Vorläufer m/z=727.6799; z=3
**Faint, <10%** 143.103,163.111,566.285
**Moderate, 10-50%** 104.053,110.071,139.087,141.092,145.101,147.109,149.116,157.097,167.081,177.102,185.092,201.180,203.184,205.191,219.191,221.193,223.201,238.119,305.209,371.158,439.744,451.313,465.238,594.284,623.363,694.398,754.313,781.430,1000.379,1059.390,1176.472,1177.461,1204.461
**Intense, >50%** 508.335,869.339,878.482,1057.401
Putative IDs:
#1 [iTRAQ8plex]-C[Carbamidomethyl]EC[Carbamidomethyl]DMGFVPSADGK[iTRAQ8plex], 0.99
Calculated monoisotopic mass: 2180.0162 Da
Precursor error: +0.8 ppm
Explained intensity: 71%
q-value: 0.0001
Neutral mass: 2180.018 Da
Marked peaks: 104.053 imm(M), 157.097 internal PS-CO, 167.081 internal PS-H2O, 185.092 internal PS, 305.209 tag ion, 439.744 y6++, 451.313 y1+, 465.238 b1+, 508.335 y2+, 566.285 a2+, 594.284 b2+, 623.363 y3+, 694.398 y4+, 754.313 b3+, 781.430 y5+, 869.339 b4+, 878.482 y6+, 1000.379 b5+, 1057.401 b6+, 1176.472 a7+, 1204.461 b7+

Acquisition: Sample origin: Capra hircus. Recorded for this sample: strain: Anhui white goat; material: ovary; itraq mix: prepubertal and pubertal ovaries. Protease for the digest: trypsin. The mass spectrometer was Q Exactive HF.